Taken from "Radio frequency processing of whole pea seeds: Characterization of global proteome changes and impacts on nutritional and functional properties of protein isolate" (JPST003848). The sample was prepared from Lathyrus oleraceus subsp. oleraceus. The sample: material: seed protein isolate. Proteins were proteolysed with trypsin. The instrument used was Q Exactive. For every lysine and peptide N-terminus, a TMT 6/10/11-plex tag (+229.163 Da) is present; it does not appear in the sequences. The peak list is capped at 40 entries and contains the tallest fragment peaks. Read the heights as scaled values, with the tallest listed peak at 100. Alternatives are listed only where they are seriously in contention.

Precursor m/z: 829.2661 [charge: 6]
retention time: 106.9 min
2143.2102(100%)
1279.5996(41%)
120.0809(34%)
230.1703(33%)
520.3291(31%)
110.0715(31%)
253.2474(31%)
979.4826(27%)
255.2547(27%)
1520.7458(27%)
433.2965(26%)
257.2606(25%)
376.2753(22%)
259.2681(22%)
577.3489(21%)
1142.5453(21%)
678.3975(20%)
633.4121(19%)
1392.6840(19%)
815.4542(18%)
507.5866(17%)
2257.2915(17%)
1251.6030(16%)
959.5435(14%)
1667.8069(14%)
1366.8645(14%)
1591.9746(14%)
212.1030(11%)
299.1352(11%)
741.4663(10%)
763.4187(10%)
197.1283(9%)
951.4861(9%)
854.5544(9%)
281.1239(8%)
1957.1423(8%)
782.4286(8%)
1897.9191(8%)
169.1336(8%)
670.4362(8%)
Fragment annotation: 376.2753 [y1], 433.2965 [y2], 520.3291 [y3], 577.3489 [y4], 678.3975 [y5], 815.4542 [y6], 979.4826 [b7], 1142.5453 [b8], 1279.5996 [b9], 1392.6840 [b10], 1520.7458 [b11], 507.5866 [b11+++], 1667.8069 [b12], 1897.9191 [b14-H2O], 951.4861 [a7], 1251.6030 [a9], 169.1336 [internal-PV-CO], 197.1283 [internal-PV], 212.1030 [internal-PN], 281.1239 [internal-PNS-H2O], 299.1352 [internal-PNS], 110.0715 [immonium H], 120.0809 [immonium F], 230.1703 [whole tag]
Peptide: DGQNTPHYHLQFFTLEPNSVFLPVLLHAAMVFYVHTGSGK
How sure: 90%
Modifications: only the fixed ones
Intensity explained: 59%
Cleavages seen: 12 of 39
Protein match: Cupin type-1 domain-containing protein (KIW84_024656, A0A9D5BCZ9)
Residues: 70-109
Organism: Pisum sativum
Observed mass: 4969.553 Da